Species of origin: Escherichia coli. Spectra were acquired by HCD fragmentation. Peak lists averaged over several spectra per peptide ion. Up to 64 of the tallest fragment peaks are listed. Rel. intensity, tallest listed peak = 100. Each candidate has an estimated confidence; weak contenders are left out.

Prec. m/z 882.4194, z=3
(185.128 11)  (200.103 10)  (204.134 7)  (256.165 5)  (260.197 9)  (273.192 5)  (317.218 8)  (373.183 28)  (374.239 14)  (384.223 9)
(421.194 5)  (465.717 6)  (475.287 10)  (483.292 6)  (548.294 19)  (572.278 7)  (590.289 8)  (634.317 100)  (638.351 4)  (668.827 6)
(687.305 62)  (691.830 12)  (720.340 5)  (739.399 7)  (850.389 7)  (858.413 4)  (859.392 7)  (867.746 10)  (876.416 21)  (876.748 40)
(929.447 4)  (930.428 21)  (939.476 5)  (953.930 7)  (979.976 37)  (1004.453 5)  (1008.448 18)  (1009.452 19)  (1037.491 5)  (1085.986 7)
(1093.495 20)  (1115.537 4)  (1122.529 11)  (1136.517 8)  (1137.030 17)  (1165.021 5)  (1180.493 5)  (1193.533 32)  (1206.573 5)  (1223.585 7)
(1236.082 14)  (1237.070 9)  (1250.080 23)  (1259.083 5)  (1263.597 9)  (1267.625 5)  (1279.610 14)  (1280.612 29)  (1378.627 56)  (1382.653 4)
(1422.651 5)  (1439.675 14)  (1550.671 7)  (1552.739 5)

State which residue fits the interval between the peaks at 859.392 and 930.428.
The spacing of 71.036 matches alanine (A), whose residue mass is 71.037.

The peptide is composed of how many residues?
Residues: 25.

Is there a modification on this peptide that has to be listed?
Yes. To be listed: deamidation on N6 and deamidation on N13.

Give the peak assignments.
260.197 → y2+ +LK
317.218 → y3+ +G
374.239 → y4+ +G
475.287 → y5+ +T
638.351 → y6+ +Y
739.399 → y7+ +T
939.476 → y9+ +AE
548.294 → y10++ +R
1267.625 → y12+ +GD
634.317 → y12++
1382.653 → y13+ +N[Deamidated]
691.830 → y13++
1439.675 → y14+ +G
720.340 → y14++
858.413 → y16++ +YI
929.447 → y18++ +AA
979.976 → y19++ +T
1037.491 → y20++ +N[Deamidated]
1137.030 → y22++ +AQ
373.183 → b3+ +RTD
572.278 → b5+ +AQ
687.305 → b6+ +N[Deamidated]
859.392 → b8+ +TA
930.428 → b9+ +A
465.717 → b9++
1093.495 → b10+ +Y
1206.573 → b11+ +I
1263.597 → b12+ +G
1378.627 → b13+ +N[Deamidated]
1550.671 → b15+ +GD
953.930 → b18++ +RAE
1004.453 → b19++ +T
1085.986 → b20++ +Y
1136.517 → b21++ +T
1165.021 → b22++ +G
1193.533 → b23++ +G
1250.080 → b24++ +L
1422.651 → y14-NH3+
421.194 → b8-H2O++
876.416 → precursor-H2O+++
876.748 → precursor-NH3+++
200.103 → int(AQ)

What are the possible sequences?
RTDAQN[Deamidated]TAAYIGN[Deamidated]GDRAETYTGGLK
ID confidence: secure, 99%